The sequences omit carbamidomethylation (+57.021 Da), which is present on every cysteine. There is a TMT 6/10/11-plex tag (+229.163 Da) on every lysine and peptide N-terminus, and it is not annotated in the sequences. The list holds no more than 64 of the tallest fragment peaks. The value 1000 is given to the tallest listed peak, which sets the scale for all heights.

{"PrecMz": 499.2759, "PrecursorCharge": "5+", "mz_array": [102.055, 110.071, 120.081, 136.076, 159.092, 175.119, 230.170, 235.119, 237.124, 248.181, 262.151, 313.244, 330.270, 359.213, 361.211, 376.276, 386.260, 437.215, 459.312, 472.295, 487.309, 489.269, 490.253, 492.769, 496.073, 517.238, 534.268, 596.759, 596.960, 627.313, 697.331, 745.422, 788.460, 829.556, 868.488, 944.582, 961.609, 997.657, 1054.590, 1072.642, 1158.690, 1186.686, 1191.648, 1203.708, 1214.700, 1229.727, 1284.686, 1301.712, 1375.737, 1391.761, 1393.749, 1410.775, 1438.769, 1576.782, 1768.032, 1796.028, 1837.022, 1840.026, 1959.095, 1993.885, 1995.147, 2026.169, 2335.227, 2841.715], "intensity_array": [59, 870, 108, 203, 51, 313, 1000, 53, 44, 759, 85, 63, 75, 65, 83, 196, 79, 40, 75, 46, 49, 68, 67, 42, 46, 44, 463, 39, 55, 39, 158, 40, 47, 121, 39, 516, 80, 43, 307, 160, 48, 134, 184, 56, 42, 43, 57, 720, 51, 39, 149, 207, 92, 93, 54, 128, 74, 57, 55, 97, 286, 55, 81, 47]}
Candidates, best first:
1. EIKDQNDHKYPFDR [99%]
Mods: only the fixed ones | Monoisotopic mass: 2491.3428 Da | Mass error: +0.1 ppm | Share of listed intensity explained: 64% | Backbone bonds with an ion: 12 of 13 | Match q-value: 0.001 | From protein: WASH complex subunit 4 (WASHC4, Q2M389) | Location: 875-888 | Residues whose order the peaks leave open: F12-D13
Ions assigned:
imm E: 102.055
imm H: 110.071
imm F: 120.081
imm Y: 136.076
y1: 175.119
cleaved tag: 230.170
b1: 359.213
y3: 437.215
b2: 472.295
y4-NH3: 517.238
y4: 534.268
y5: 697.331
b3: 829.556
b4: 944.582
y6: 1054.590
b5: 1072.642
a6: 1158.690
b6: 1186.686
y7: 1191.648
b7-NH3: 1284.686
b7: 1301.712
a8: 1410.775
b8: 1438.769
a9: 1768.032
b9: 1796.028
b10: 1959.095

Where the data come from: organism=Homo sapiens. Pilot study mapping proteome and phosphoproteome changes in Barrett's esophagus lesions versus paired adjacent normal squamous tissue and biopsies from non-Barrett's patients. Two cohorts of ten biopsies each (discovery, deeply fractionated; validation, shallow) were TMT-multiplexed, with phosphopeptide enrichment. Digested with trypsin. Spectrometer: Q Exactive HF-X. Processing: isotope clusters collapsed and converted to charge 1; other peaks left as measured.